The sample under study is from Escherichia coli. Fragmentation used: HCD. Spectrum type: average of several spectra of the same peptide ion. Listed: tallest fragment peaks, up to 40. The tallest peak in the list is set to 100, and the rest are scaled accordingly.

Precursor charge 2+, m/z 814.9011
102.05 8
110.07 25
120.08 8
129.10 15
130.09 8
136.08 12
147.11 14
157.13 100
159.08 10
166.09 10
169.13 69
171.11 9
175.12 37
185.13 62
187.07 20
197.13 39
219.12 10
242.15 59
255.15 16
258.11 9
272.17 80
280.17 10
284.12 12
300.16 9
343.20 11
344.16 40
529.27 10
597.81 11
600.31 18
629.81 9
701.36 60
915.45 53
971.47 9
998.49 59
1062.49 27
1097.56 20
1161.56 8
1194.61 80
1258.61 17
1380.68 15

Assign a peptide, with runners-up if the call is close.
- AIGEPVM[+15.9949]VDTAQEPR, probability 99%

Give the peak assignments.
m/z 102.05: imm. E
m/z 157.13: a2
m/z 159.08: internal-GE-CO
m/z 169.13: internal-PV-CO
m/z 171.11: internal-IG
m/z 175.12: y1
m/z 185.13: b2
m/z 187.07: internal-GE
m/z 197.13: internal-PV
m/z 242.15: b3
m/z 255.15: y2-NH3
m/z 258.11: internal-QE
m/z 272.17: y2
m/z 284.12: internal-GEP
m/z 300.16: internal-IGE
m/z 344.16: internal-PVM[+15.9949]
m/z 529.27: y4
m/z 597.81: y11-CH4SO 2+
m/z 600.31: y5
m/z 629.81: y11 2+
m/z 701.36: y6
m/z 915.45: y8
m/z 998.49: y9-CH4SO
m/z 1062.49: y9
m/z 1097.56: y10-CH4SO
m/z 1161.56: y10
m/z 1194.61: y11-CH4SO
m/z 1258.61: y11
m/z 1380.68: y13-CH4SO

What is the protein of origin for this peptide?
Serine/threonine kinase YeaG (yeaG, P0ACY3), residues 45 to 59.

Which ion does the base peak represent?
The ion a2 accounts for m/z 157.13: the first 2 residues (AI), charge 1+, minus CO.

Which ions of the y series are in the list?
y1, y2, y4, y5, y6, y8, y9, y10 and y11.

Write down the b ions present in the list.
b2 and b3.